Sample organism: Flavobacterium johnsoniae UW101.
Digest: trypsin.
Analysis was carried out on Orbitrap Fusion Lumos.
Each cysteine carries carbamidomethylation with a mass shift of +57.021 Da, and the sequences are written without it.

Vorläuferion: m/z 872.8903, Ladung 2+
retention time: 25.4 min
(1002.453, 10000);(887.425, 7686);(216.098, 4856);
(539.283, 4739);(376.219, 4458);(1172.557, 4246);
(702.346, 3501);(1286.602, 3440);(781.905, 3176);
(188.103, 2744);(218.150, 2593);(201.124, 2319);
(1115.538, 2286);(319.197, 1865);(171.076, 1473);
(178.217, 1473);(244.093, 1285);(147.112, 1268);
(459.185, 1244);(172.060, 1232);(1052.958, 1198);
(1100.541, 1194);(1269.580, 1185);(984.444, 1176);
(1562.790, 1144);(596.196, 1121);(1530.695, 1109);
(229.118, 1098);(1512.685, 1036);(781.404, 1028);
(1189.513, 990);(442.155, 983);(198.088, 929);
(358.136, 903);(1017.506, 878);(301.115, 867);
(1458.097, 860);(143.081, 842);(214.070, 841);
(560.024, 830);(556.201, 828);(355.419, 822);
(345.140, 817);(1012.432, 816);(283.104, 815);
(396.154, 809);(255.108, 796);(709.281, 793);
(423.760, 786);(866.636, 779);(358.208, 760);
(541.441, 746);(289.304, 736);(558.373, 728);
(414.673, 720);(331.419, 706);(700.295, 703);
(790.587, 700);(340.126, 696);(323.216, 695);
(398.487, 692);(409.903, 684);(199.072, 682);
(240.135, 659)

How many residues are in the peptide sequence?
Its length is 17 residues.

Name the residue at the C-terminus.
Lysine, i.e. K.

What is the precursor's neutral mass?
Mass (neutral) 1743.766 Da, computed as (m/z − 1.00728) × 2.

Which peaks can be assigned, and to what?
147.112 -> y1+, 218.150 -> y2+, 319.197 -> y3+, 376.219 -> y4+, 539.283 -> y5+, 702.346 -> y6+, 887.425 -> y8+, 1002.453 -> y9+, 1115.538 -> y10+, 1172.557 -> y11+, 1286.602 -> y12+, 216.098 -> b2+, 459.185 -> b5+, 201.124 -> y2-NH3+, 358.208 -> y4-H2O+, 984.444 -> y9-H2O+, 1269.580 -> y12-NH3+, 198.088 -> b2-H2O+, 199.072 -> b2-NH3+, 255.108 -> b3-H2O+, 442.155 -> b5-NH3+, 556.201 -> b6-NH3+, 188.103 -> a2+, 229.118 -> internal LD, 244.093 -> internal EN, 283.104 -> internal GEN-H2O, 301.115 -> internal GEN, 345.140 -> internal TGGE, 358.136 -> internal GGEN

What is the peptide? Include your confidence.
1. NTGGENGLDGQYYGTAK - 99%

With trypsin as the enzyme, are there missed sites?
The peptide contains none.

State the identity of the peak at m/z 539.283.
m/z: 539.283 | Ion: y5+ | Description: the last 5 residues (YGTAK), charge 1+

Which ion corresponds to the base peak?
At m/z 1002.453 the ion is y9+, which denotes the last 9 residues (DGQYYGTAK), charge 1+.